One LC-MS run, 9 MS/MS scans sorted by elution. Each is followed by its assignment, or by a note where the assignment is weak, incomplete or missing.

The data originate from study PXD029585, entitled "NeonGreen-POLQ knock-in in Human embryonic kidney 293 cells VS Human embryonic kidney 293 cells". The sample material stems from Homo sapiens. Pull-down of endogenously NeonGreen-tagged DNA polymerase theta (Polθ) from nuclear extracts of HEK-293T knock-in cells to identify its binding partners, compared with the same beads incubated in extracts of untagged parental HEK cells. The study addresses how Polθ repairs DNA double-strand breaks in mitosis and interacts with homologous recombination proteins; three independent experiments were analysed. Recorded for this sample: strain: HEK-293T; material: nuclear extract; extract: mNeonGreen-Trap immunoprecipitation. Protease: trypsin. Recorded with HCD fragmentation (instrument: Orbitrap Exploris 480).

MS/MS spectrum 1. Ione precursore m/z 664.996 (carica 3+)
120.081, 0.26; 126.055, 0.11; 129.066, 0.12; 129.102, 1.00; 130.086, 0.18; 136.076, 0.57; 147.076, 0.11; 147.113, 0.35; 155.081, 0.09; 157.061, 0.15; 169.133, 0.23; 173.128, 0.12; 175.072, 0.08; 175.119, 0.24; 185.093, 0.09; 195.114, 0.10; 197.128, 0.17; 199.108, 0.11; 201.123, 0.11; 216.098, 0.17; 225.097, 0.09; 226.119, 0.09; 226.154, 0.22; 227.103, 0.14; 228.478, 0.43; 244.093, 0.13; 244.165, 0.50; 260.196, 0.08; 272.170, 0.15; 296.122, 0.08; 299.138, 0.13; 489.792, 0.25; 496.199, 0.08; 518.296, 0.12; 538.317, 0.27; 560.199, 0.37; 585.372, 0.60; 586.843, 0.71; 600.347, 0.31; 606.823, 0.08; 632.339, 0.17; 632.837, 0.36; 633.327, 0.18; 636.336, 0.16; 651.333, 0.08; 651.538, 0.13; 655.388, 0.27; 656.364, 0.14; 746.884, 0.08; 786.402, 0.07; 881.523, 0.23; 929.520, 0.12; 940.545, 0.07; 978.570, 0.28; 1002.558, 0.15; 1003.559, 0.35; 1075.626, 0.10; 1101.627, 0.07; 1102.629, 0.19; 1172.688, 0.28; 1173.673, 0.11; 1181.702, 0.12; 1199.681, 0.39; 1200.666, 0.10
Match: SSSPEAM[Oxidation]DPPPPKAPPFPK - probable, 90%
Formula: C90H137N21O28S
Organism: Homo sapiens
Stretches of unproven order: S3-D8, P12-F17
Peaks accounted for:
120.081 → immonium F
129.102 → y1-H2O
130.086 → y1-NH3
147.076 → a2
147.113 → y1
157.061 → b2-H2O
175.072 → b2
226.154 → y2-H2O
244.093 → b3-H2O
244.165 → y2
489.792 → y9^2+
538.317 → y10^2+
560.199 → internal PEAM[Oxidation]D
586.843 → y11^2+
881.523 → y8
978.570 → y9
1075.626 → y10
1172.688 → y11

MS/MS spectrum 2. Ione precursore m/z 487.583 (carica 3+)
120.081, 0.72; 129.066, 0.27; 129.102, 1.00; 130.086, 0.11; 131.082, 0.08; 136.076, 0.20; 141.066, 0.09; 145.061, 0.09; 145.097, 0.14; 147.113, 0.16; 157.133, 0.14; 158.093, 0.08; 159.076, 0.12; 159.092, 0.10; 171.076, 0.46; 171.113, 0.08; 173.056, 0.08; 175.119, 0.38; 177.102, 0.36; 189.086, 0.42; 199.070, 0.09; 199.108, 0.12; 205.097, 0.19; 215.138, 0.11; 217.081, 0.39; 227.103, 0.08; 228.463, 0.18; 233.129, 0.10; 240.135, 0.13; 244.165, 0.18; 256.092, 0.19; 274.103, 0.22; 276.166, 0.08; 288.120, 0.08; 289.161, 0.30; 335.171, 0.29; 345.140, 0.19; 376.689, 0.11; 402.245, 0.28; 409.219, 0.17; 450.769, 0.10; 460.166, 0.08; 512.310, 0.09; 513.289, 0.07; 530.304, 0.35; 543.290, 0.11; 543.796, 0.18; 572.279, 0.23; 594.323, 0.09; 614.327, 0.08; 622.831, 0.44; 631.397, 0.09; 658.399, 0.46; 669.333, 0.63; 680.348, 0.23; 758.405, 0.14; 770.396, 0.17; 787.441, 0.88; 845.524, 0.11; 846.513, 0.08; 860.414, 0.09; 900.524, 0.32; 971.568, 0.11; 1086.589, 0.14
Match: TDGTDAIEKQLGGR - secure, 99%
Formula: C59H101N19O24
Organism: Homo sapiens
Stretches of unproven order: none
Peaks accounted for:
131.082 → internal GT-CO
141.066 → internal GT-H2O
145.061 → internal DG-CO
158.093 → y1-NH3
159.076 → internal GT
171.113 → internal LG
173.056 → internal DG
175.119 → y1
189.086 → a2
199.070 → b2-H2O
217.081 → b2
256.092 → b3-H2O
274.103 → b3
288.120 → internal TDA
289.161 → y3
345.140 → internal GTDA
402.245 → y4
450.769 → y8^2+
530.304 → y5
543.796 → y10^2+
594.323 → y11^2+
622.831 → y12^2+
658.399 → y6
680.348 → y13^2+
787.441 → y7
900.524 → y8
971.568 → y9
1086.589 → y10

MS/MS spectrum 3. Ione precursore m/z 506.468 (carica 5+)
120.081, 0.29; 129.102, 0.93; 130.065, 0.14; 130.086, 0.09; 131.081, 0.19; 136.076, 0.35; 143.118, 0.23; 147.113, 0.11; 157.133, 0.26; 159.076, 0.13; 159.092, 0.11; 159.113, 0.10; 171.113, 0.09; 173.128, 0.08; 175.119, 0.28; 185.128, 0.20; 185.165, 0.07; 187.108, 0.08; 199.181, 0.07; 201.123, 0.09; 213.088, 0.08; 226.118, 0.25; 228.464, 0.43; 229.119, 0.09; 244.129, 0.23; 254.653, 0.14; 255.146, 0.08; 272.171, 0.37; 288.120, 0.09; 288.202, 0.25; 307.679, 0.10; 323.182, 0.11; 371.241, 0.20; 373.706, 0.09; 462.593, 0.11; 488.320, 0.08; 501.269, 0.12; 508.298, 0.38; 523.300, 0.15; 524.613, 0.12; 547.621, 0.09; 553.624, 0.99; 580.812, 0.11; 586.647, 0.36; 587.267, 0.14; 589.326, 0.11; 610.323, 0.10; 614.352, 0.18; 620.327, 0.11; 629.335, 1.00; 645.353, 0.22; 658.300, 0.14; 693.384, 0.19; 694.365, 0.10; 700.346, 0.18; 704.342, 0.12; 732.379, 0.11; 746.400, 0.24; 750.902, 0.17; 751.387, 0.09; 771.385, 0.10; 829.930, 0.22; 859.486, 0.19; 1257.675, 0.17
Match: LALDSEAAVSADKPDSVLTHHVPR - secure, 99%
Formula: C109H178N32O37
Organism: Homo sapiens
Stretches of unproven order: L1-A2, L3-A7, S16-V17
Peaks accounted for:
131.081 → internal SA-CO
143.118 → internal AV-CO
157.133 → a2
159.076 → internal SA
159.113 → internal VS-CO
171.113 → internal AV
175.119 → y1
185.128 → b2
187.108 → internal VS
201.123 → internal LD-CO
213.088 → internal PD
229.119 → internal LD
244.129 → internal DK
254.653 → y4^2+
255.146 → y2-NH3
272.171 → y2
288.120 → internal SEA
323.182 → y5^2+
371.241 → y3
373.706 → y6^2+
462.593 → y12^3+
508.298 → y4
523.300 → y9^2+
524.613 → y14^3+
553.624 → y15^3+
580.812 → y10^2+
586.647 → y16^3+
610.323 → y17^3+
620.327 → y11-H2O^2+
629.335 → y11^2+
645.353 → y5
693.384 → y12^2+
700.346 → b7
746.400 → y6
750.902 → y13^2+
771.385 → b8
829.930 → y15^2+
859.486 → y7
1257.675 → y11

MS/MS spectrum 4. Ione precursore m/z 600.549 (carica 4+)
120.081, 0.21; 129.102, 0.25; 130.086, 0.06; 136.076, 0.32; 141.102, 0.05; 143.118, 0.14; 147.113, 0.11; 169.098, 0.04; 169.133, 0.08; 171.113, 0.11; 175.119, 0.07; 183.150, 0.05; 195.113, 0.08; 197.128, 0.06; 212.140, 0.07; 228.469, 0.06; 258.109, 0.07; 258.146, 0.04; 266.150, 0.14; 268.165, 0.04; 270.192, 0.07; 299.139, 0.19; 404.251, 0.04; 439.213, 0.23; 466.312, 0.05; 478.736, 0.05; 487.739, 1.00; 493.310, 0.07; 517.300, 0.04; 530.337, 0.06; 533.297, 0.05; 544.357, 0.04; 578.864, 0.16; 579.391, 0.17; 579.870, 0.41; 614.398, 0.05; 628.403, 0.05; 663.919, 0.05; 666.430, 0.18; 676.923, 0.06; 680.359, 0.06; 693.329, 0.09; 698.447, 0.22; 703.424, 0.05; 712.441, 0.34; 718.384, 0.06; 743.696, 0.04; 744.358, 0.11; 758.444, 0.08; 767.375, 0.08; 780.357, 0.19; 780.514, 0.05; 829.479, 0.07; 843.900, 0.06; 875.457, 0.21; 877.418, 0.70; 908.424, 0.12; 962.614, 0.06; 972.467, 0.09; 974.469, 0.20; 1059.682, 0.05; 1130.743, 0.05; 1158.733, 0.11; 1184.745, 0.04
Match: VAADVKEYERENVDTFEASVK - probable, 90%
Formula: C104H163N27O38
Organism: Homo sapiens
Stretches of unproven order: A3-V5, Y8-T15, A18-V20
Peaks accounted for:
120.081 → immonium F
129.102 → y1-H2O
130.086 → y1-NH3
136.076 → immonium Y
143.118 → a2
147.113 → y1
171.113 → b2
258.146 → y5-H2O^2+
404.251 → y4
533.297 → y5
680.359 → y6
743.696 → y19^3+
767.375 → y20^3+
843.900 → y14^2+
908.424 → y15^2+
972.467 → y16^2+
Further peaks fit a co-eluting peptide: RIPVLSPKPVAPPAPPSSSQLCR (4+, m/z 600.09): y1 175.119, b2 270.192, b4 466.312, b6 666.430, y8 877.418, y9 974.469, b11 1158.733

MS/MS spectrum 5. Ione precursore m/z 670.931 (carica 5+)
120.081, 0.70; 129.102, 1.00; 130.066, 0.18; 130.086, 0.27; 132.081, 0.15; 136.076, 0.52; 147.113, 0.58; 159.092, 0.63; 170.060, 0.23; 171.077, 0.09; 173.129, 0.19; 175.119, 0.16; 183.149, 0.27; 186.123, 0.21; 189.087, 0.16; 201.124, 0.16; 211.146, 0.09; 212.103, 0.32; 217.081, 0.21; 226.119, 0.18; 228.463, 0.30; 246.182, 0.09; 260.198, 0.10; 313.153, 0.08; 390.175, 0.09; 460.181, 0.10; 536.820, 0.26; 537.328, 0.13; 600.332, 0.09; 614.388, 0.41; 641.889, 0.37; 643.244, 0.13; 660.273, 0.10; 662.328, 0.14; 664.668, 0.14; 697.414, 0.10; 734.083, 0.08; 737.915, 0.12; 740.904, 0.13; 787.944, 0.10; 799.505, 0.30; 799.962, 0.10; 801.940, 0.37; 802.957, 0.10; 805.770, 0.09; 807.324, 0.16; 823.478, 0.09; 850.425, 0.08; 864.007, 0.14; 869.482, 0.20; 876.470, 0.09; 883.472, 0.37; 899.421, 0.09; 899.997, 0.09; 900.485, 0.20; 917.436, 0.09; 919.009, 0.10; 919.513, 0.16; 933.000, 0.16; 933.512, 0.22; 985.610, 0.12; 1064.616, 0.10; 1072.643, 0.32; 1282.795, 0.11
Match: WDKDDFESEEEDVKSTQPISSVGKPASVIK - probable, 90%
Formula: C146H228N36O54
Organism: Homo sapiens
Stretches of unproven order: W1-D5, S8-V13, S15-Q17, P18-I19, S21-V22, G23-K24, P25-V28
Peaks accounted for:
120.081 → immonium F
129.102 → y1-H2O
130.086 → y1-NH3
147.113 → y1
159.092 → immonium W
260.198 → y2
460.181 → b7-NH3^2+
536.820 → y11^2+
614.388 → y6
641.889 → y13^2+
643.244 → b5-NH3
660.273 → b5
697.414 → y14-NH3^2+
799.505 → y8
799.962 → y16^2+
805.770 → y23^3+
807.324 → b6
864.007 → y17^2+
985.610 → y10
1072.643 → y11
1282.795 → y13

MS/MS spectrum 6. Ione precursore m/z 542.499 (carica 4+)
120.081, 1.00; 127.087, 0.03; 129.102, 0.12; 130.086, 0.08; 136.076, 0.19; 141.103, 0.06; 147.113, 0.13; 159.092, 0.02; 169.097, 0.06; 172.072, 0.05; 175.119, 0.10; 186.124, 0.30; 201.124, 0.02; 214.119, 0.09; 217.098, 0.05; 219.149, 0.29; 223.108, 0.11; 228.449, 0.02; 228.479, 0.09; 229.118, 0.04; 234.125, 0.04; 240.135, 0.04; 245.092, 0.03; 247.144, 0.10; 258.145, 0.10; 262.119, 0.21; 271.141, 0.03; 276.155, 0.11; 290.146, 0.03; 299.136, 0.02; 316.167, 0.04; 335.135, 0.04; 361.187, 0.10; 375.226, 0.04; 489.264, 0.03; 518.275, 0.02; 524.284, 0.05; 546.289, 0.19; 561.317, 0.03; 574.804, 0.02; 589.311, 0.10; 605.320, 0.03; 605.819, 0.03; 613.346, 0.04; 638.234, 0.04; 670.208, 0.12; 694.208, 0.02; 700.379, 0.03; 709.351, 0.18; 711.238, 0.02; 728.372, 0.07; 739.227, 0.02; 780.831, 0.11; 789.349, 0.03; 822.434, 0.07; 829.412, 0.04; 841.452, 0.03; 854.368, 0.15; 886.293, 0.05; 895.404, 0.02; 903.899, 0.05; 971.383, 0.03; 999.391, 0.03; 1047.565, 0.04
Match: M[Oxidation]NCDRVFNVFCLYGNVEK - probable, 90%
Formula: C94H143N25O28S3
Organism: Homo sapiens
Stretches of unproven order: M1-C11
Peaks accounted for:
120.081 → immonium F
129.102 → y1-H2O
130.086 → y1-NH3
136.076 → immonium Y
147.113 → y1
258.145 → y2-H2O
271.141 → internal GNV
276.155 → y2
335.135 → internal YGN
361.187 → internal VFN
375.226 → y3
489.264 → y4
518.275 → internal DRVF
546.289 → y5
709.351 → y6
822.434 → y7

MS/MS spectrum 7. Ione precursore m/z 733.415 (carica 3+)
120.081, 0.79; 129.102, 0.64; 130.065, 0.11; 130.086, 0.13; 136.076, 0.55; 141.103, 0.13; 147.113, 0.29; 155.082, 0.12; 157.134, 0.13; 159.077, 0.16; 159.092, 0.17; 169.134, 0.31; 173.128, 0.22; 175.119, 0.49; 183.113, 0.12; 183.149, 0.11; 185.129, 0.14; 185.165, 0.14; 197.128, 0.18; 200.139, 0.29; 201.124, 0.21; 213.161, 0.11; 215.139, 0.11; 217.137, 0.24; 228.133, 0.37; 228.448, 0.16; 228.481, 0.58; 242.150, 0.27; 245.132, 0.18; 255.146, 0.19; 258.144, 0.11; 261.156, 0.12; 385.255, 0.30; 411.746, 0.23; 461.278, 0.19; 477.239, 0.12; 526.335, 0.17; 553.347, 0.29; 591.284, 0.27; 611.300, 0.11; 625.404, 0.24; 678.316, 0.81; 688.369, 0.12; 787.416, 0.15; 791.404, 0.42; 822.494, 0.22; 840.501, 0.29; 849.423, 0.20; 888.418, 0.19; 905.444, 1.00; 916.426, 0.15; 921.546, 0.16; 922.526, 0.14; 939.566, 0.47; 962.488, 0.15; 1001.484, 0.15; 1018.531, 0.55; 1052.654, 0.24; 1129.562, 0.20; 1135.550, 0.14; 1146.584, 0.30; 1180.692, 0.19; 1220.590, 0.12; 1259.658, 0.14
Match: KALNVVQSVLQINLSNSTNR - secure, 99%
Formula: C93H164N30O31
Organism: Homo sapiens
Stretches of unproven order: K1-A2, L3-V5, Q7-S8, S17-N19
Peaks accounted for:
157.134 → internal AL-CO
173.128 → internal LS-CO
175.119 → y1
183.113 → b2-NH3
185.129 → internal AL
185.165 → internal VL-CO
200.139 → b2
201.124 → internal LS
213.161 → internal VL
228.133 → internal LN
242.150 → internal LQ
411.746 → b8-H2O^2+
461.278 → b9-H2O^2+
477.239 → y4
526.335 → b5
591.284 → y5
625.404 → b6
678.316 → y6
787.416 → y14^2+
791.404 → y7
822.494 → b8-H2O
840.501 → b8
888.418 → y8-NH3
905.444 → y8
921.546 → b9-H2O
922.526 → b9-NH3
939.566 → b9
1001.484 → y9-NH3
1018.531 → y9
1052.654 → b10
1129.562 → y10-NH3
1146.584 → y10
1180.692 → b11
1259.658 → y11

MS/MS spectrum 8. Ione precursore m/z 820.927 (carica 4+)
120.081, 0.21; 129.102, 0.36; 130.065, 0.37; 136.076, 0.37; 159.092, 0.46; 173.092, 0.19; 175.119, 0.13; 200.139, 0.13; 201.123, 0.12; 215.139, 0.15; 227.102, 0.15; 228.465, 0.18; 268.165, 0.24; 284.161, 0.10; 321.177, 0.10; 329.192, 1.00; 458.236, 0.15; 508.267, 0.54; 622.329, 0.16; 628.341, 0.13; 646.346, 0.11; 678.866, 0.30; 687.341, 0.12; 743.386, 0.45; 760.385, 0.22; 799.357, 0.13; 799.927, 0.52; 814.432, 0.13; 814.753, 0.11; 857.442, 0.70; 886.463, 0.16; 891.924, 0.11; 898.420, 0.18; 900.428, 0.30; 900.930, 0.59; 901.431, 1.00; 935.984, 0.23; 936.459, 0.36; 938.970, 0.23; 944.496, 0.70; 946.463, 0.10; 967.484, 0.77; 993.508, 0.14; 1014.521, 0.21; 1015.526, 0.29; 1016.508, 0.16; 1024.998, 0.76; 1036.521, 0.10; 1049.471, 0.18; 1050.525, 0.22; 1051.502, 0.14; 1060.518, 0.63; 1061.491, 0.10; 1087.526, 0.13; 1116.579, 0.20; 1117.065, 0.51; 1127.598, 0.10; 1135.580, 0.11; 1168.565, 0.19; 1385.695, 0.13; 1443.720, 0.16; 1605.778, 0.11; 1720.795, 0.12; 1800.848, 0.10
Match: AGLQEGDQVLAVNDVDFQDIEHSKAVEILK - uncertain, 60%
Peaks accounted for:
120.081 → immonium F
129.102 → y1-H2O
799.357 → b8
886.463 → y15^2+
898.420 → b9
935.984 → y16^2+
993.508 → y17^2+
1050.525 → y18^2+
1135.580 → y20^2+
Further peaks fit a co-eluting peptide: ATLTSLAPEMGEELLGSEGIHSSK (3+, m/z 819.74): b2 173.092, y3 321.177, y4 458.236, y6 628.341, y9 901.431, y10 1014.521, y11 1127.598

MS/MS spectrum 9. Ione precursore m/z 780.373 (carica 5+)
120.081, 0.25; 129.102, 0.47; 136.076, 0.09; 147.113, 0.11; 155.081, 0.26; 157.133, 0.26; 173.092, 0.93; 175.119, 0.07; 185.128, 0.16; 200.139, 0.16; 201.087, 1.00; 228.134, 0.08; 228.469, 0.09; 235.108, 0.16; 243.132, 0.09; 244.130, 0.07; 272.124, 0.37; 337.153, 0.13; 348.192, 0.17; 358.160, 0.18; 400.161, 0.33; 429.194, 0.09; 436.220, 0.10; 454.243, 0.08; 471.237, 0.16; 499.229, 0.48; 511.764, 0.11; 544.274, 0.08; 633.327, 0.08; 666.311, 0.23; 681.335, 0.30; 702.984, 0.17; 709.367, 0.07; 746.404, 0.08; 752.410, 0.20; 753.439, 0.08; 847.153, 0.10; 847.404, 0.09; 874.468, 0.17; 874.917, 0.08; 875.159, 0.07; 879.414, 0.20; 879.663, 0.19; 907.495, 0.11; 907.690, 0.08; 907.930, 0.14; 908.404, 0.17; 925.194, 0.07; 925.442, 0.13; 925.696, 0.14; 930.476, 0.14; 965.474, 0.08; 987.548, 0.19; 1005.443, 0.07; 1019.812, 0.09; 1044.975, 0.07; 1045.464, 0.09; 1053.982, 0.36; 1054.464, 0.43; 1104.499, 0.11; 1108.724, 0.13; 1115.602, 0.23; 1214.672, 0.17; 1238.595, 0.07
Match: AEALEDLVGFKELFQTPGHTEESMTDDKITEVSCK - probable, 90%
Formula: C168H265N41O61S2
Organism: Homo sapiens
Stretches of unproven order: A1-E2, L4-V8, G9-Q15, G18-H19, T20-M24, T25-D26, K28-I29, T30-E31, S33-C34
Peaks accounted for:
120.081 → immonium F
129.102 → y1-H2O
147.113 → y1
173.092 → a2
201.087 → b2
244.130 → a3
272.124 → b3
337.153 → y3
358.160 → internal LED
436.220 → y4
511.764 → y9^2+
666.311 → y6
702.984 → y19^3+
907.495 → y8
908.404 → y16^2+
1005.443 → y18^2+
1019.812 → y27^3+
1044.975 → y19-H2O^2+
1045.464 → y19-NH3^2+
1053.982 → y19^2+
1104.499 → y20^2+
1238.595 → y11